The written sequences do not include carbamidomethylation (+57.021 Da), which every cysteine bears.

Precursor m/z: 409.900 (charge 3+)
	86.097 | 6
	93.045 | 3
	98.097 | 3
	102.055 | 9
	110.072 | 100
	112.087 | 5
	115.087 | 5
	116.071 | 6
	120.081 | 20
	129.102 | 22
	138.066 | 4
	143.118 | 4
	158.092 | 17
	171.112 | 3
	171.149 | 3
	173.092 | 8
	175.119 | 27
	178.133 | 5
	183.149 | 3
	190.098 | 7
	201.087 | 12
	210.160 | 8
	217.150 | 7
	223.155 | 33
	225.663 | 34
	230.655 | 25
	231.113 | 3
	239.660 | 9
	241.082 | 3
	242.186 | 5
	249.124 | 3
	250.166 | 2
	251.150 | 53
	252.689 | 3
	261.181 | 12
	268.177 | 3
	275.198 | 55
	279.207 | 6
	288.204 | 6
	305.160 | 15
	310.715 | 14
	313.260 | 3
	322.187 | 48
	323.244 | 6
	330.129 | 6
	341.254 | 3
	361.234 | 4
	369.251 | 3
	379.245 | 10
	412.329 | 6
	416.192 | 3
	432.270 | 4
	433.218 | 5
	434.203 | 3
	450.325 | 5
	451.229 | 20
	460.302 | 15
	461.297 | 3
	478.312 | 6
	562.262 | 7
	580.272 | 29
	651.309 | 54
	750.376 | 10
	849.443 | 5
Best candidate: HLKVVAEEFR
Reliability: 99%
Modified residues: none; Chemical formula: C56H90N16O15; Calculated mass: 1226.6772 Da; Neutral mass: 1226.678 Da; Residues whose order the peaks leave open: H1-L2
Peak annotations:
110.072 Imm-H
651.309 y5
251.150 b2
322.187 y2
223.155 a2
580.272 y4
175.119 y1
230.655 b4-H2O(2+)
120.081 Imm-F
451.229 y3
158.092 y1-NH3
305.160 y2-NH3
460.302 b4-H2O
201.087 int(AE)
750.376 y6
379.245 b3
102.055 Imm-E
239.660 b4(2+)
173.092 int(AE-CO)
562.262 y4-H2O
478.312 b4
330.129 int(AEE)
86.097 Imm-L/I
242.186 int(LK)
849.443 y7
112.087 Imm-R-NH3
433.218 y3-H2O
143.118 int(VA-CO)
361.234 b3-H2O
171.112 int(VA)
434.203 y3-NH3
341.254 int(LKV)

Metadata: In terms of species, the sample is from Rattus rattus. Recorded for this sample: material: limb bone; extract: acid-insoluble guanidine hydrochloride extract. Proteolysis was carried out with trypsin. Data were collected on Q Exactive HF.